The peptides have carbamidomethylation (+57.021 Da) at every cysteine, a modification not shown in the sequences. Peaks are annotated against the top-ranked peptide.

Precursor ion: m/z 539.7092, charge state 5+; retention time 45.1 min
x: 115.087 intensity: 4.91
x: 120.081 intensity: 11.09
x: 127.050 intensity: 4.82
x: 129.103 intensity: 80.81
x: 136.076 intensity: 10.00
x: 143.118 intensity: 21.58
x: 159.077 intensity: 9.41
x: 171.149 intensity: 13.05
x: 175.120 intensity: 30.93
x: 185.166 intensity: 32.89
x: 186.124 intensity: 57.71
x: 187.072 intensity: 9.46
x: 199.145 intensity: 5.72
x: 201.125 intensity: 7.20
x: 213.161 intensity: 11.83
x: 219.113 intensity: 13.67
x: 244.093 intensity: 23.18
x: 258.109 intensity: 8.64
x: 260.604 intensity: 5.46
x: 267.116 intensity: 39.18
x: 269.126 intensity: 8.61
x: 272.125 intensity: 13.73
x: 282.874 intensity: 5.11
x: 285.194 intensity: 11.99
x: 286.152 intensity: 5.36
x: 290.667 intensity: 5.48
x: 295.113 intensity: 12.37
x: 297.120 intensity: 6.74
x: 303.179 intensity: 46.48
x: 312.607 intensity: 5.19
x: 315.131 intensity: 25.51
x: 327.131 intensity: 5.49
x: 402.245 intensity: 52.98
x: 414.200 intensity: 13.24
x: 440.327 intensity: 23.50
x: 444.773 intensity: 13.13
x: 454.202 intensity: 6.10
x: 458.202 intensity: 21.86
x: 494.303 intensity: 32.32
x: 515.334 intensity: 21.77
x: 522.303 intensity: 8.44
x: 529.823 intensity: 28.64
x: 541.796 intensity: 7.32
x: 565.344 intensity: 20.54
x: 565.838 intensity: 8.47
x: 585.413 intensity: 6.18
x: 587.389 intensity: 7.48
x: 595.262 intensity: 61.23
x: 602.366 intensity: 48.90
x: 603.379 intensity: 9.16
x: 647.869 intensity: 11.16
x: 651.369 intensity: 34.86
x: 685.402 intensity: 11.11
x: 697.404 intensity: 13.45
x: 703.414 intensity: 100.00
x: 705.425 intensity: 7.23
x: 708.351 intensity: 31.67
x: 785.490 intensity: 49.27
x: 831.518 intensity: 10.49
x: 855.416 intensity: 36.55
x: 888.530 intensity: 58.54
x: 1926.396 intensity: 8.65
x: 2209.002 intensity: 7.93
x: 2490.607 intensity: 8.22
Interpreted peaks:
m/z 120.081: imm. F
m/z 159.077: a2
m/z 171.149: int. VV-CO
m/z 175.120: y1
m/z 185.166: int. VL-CO
m/z 186.124: int. GK
m/z 187.072: b2
m/z 199.145: int. VV
m/z 201.125: int. SL
m/z 213.161: int. VL
m/z 244.093: int. GDA
m/z 258.109: int. DAA
m/z 272.125: int. VGD
m/z 285.194: int. VGK
m/z 286.152: y2-NH3
m/z 303.179: y2
m/z 315.131: int. GDAA
m/z 402.245: y3
m/z 440.327: int. KVLV
m/z 444.773: y8(2+)
m/z 458.202: b4
m/z 494.303: y9(2+)
m/z 515.334: y4
m/z 529.823: y10(2+)
m/z 541.796: b9(2+)
m/z 565.344: y11(2+)
m/z 595.262: b5
m/z 602.366: y5
m/z 647.869: b11(2+)
m/z 651.369: y13(2+)
m/z 685.402: y6-H2O
m/z 697.404: b12(2+)
m/z 703.414: y6
m/z 708.351: b6
m/z 831.518: y7
m/z 855.416: b7
m/z 888.530: y8
Ranked matches:
* [+42.0106]-GSRDHLFKVLVVGDAAVGKTSLVQR - 99%
Molecular formula: C119H200N36O35 | Monoisotopic mass: 2693.4977 Da | Matched intensity: 72% | Bonds covered: 19 of 24 | Source protein: Ras-related protein Rab-7L1 (RAB29, O14966) | Taxon: Homo sapiens | Neutral mass: 2693.510 Da | Residues the ladder does not order: G1-S2, R3-D4, K8-V9, L10-V11, G13-D14

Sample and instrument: The analysed material came from Homo sapiens. Protein cleavage by trypsin. The experiment used HCD for fragmentation.